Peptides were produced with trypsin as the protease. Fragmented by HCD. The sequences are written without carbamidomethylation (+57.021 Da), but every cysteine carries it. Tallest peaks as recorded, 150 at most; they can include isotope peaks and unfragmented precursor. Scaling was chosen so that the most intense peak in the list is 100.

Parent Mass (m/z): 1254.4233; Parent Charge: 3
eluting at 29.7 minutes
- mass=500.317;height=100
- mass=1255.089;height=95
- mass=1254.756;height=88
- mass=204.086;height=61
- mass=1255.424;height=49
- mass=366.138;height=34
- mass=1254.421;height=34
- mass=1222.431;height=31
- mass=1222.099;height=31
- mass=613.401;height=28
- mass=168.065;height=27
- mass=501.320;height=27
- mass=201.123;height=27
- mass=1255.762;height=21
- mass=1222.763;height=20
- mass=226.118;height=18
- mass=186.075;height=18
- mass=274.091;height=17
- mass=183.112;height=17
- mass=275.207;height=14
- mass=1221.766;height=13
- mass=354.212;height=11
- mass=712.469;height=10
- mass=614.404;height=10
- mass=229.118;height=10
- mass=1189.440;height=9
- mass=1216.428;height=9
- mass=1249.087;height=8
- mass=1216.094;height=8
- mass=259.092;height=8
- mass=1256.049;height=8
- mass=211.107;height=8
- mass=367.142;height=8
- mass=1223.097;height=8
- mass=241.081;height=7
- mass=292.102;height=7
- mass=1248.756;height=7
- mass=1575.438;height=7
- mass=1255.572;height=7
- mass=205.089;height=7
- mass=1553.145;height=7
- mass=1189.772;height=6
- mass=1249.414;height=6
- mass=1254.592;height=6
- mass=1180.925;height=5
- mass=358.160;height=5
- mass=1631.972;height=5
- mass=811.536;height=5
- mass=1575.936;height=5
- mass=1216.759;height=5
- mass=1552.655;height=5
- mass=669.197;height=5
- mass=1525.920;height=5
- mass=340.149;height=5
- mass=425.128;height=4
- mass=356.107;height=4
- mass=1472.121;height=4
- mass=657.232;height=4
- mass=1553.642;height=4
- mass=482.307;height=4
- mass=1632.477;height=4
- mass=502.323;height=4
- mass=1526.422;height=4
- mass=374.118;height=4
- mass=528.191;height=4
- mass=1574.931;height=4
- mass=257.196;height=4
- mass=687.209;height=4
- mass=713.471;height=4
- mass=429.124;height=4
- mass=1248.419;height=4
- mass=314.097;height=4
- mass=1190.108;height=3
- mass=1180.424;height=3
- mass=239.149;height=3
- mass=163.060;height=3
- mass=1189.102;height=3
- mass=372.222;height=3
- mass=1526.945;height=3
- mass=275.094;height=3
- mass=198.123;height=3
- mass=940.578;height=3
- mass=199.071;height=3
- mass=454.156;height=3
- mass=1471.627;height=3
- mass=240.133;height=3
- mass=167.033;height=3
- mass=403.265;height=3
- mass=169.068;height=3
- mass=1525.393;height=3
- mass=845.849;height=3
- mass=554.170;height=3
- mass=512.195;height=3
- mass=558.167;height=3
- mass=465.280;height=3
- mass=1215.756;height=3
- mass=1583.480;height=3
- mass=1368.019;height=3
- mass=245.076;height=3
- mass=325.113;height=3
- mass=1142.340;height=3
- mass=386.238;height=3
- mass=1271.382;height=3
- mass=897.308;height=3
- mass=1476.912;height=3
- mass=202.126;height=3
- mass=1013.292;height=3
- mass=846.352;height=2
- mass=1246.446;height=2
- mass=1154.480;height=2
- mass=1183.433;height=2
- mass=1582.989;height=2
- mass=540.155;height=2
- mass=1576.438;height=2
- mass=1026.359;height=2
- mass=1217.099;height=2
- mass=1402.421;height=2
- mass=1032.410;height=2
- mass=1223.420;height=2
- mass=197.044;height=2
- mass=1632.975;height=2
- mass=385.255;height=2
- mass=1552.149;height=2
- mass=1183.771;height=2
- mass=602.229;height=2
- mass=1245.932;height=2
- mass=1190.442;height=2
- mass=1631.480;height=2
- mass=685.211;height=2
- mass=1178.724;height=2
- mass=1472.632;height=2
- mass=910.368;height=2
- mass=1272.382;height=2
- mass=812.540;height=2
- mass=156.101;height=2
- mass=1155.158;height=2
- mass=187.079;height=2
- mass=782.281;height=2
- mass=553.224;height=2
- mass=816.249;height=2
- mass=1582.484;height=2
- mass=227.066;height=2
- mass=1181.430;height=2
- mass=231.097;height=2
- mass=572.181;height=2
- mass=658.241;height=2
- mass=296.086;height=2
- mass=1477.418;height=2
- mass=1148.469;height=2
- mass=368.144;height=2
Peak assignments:
275.207: y2+
403.265: y3+
500.317: y4+
613.401: y5+
712.469: y6+
811.536: y7+
940.578: y8+
845.849: y14++
910.368: y15++
1032.410: y17++
1180.424: y19++
229.118: b2+
358.160: b3+
602.229: b5+
1013.292: b8+
1142.340: b9+
1271.382: b10+
1402.421: b11+
257.196: y2-H2O+
385.255: y3-H2O+
386.238: y3-NH3+
482.307: y4-H2O+
211.107: b2-H2O+
340.149: b3-H2O+
201.123: a2+
1221.766: prec-H3PO4+++
1248.419: prec-H2O+++
1254.421: prec+++
354.212: internal-PQK
356.107: internal-EED-H2O
374.118: internal-EED
202.126: a2+ M+1
501.320: y4+ M+1
502.323: y4+ M+2
614.404: y5+ M+1
713.471: y6+ M+1
812.540: y7+ M+1
846.352: y14++ M+1
1180.925: y19++ M+1
1181.430: y19++ M+2
1222.099: prec-H3PO4+++ M+1
1222.431: prec-H3PO4+++ M+2
1222.763: prec-H3PO4+++ M+3
1248.756: prec-H2O+++ M+1
1249.087: prec-H2O+++ M+2
1249.414: prec-H2O+++ M+3
1254.756: prec+++ M+1
1255.089: prec+++ M+2
1255.424: prec+++ M+3
1272.382: b10+ M+1
Leading candidate: EVEEDS(ph)EDEEMS(ph)EDEEDDS(ph)S(ph)GEEVVIPQKK (prob. 0.95)
Formula: C137H217N33O80P4S
Monoisotopic mass: 3760.2598 Da
Precursor mass error: -3.1 ppm
Share of listed intensity explained: 57%
Residues whose order the peaks leave open: E1-V2, E4-D5, S6-D8, S12-E13, D14-E15, D17-E22